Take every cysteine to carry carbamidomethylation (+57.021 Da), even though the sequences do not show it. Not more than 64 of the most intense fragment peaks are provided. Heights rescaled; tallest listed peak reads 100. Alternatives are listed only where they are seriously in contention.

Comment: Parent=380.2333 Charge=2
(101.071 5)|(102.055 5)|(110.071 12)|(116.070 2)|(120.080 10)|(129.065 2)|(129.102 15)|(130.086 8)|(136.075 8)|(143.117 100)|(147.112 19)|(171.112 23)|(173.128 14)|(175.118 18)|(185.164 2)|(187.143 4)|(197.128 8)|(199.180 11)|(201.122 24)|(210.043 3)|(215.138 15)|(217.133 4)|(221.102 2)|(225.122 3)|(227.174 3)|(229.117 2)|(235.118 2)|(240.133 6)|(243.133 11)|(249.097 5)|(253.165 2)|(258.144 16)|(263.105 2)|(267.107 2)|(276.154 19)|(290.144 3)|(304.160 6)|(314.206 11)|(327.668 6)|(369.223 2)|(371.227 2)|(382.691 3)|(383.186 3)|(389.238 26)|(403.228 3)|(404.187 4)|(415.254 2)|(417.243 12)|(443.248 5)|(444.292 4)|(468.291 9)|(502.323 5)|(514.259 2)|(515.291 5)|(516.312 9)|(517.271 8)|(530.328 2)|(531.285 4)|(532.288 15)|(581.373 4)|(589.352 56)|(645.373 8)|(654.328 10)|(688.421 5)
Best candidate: AVSILEK
ID confidence: near certain
PTMs: none | Chemical formula: C34H62N8O11 | Explained intensity: 65% | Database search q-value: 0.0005 | Specificity: one end was not made by the enzyme | Order taken from the database: none
Peak assignments:
- 147.112: y1+
- 276.154: y2+
- 389.238: y3+
- 502.323: y4+
- 589.352: y5+
- 688.421: y6+
- 171.112: b2+
- 258.144: b3+
- 371.227: b4+
- 129.102: y1-H2O+
- 130.086: y1-NH3+
- 240.133: b3-H2O+
- 143.117: a2+
- 173.128: int(SI-CO)
- 199.180: int(IL-CO)
- 201.122: int(SI)
- 215.138: int(LE-CO)
- 225.122: int(LE-H2O)
- 227.174: int(IL)
- 243.133: int(LE)
- 314.206: int(SIL)
- 443.248: int(SILE)
- 102.055: immonium E

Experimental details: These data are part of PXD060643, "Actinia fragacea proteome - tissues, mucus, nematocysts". The sample was sourced from Actinia fragacea. Recorded for this sample: extract: SDT buffer protein extract, trypsin digest. Enzyme: trypsin. Instrument and fragmentation method: Q Exactive HF, HCD.